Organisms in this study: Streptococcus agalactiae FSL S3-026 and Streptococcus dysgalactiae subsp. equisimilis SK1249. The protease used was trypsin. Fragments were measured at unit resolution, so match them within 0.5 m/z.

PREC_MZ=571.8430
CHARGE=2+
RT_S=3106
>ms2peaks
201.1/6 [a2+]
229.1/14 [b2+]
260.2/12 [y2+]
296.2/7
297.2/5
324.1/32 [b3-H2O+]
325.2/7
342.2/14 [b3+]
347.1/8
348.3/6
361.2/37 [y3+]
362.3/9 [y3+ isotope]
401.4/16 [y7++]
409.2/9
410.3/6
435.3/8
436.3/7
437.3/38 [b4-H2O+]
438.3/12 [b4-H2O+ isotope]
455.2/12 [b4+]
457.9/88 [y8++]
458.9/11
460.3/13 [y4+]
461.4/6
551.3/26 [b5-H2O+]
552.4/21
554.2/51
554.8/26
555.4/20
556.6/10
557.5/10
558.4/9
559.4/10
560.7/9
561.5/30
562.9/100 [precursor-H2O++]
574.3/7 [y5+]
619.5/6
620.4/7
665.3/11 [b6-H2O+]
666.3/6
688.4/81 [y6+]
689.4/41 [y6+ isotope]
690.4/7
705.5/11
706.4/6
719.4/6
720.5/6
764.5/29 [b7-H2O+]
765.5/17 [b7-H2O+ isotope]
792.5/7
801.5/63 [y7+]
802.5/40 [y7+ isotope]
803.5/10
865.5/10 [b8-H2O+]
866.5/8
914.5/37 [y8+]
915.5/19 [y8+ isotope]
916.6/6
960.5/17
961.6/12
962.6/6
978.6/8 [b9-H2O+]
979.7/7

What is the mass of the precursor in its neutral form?
1141.671 Da, where the mass equals 2 times (m/z − 1.00728).

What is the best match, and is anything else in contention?
EVILNNVTLK
Reliability: firm

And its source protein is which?
Type VII secretion protein EssB (essB, A0A7Z6WGD1, Streptococcus agalactiae), residues 300 to 309 (other genes whose proteins hold it: 3).

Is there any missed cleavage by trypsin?
No, none.